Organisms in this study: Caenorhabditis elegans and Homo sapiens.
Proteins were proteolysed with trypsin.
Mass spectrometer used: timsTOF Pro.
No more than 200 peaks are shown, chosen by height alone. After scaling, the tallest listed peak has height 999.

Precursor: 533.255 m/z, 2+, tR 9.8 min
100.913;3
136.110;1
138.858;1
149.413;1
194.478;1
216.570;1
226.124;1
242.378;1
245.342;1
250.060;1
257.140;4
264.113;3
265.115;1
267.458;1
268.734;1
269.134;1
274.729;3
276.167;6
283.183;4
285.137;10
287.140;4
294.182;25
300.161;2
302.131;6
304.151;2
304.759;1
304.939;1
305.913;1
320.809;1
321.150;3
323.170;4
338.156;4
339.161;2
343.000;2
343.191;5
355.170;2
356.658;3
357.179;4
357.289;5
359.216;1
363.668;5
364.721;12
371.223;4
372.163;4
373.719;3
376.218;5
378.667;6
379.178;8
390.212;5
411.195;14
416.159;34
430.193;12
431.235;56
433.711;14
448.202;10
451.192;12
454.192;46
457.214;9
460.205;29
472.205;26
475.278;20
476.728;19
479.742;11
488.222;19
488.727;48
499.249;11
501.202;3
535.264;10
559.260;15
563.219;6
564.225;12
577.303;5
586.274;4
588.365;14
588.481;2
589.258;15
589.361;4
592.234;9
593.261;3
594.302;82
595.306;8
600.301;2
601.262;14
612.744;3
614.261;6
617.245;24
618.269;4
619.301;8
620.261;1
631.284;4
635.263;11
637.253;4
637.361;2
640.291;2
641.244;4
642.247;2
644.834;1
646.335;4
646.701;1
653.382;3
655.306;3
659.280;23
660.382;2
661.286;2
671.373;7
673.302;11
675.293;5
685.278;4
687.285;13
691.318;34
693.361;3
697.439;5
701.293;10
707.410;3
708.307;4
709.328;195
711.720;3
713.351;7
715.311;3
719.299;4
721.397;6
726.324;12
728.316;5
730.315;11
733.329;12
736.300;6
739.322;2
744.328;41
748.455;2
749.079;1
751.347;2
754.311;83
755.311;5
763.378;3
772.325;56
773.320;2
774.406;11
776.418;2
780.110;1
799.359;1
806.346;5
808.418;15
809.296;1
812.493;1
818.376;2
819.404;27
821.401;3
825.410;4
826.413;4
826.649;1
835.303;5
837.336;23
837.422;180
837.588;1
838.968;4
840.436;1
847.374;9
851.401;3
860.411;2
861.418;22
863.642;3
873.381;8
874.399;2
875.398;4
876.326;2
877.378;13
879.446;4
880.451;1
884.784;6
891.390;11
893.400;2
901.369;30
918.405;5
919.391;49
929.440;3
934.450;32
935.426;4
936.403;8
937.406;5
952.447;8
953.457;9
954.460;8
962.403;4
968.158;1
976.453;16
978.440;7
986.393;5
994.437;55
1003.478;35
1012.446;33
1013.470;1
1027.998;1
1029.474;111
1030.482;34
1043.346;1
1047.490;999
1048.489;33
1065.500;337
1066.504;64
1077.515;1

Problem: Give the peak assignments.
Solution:
| m/z | ion |
|---|---|
| 294.182 | y_2 |
| 431.235 | y_3 |
| 594.302 | y_4 |
| 709.328 | y_5 |
| 355.170 | y_5^2 |
| 837.422 | y_6 |
| 952.447 | y_7 |
| 476.728 | y_7^2 |
| 357.179 | b_3 |
| 472.205 | b_4 |
| 635.263 | b_5 |
| 772.325 | b_6 |
| 919.391 | b_7 |
| 460.205 | b_7^2 |
| 691.318 | y_5-H2O |
| 819.404 | y_6-H2O |
| 934.450 | y_7-H2O |
| 935.426 | y_7-NH3 |
| 454.192 | b_4-H2O |
| 754.311 | b_6-H2O |
| 901.369 | b_7-H2O |
| 451.192 | b_7-H2O^2 |
| 744.328 | a_6 |
| 1065.500 | precursor |
| 563.219 | int DYHF |
| 595.306 | y_4 isotope |
| 755.311 | b_6-H2O isotope |
| 953.457 | y_7 isotope |
| 954.460 | y_7 2nd isotope |
| 1066.504 | precursor isotope |

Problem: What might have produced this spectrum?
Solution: (ac)-ADKDYHFK
Confidence: 85%
Other candidates: something else 15%

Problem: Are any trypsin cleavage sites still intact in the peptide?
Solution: 1, C-terminal to K3.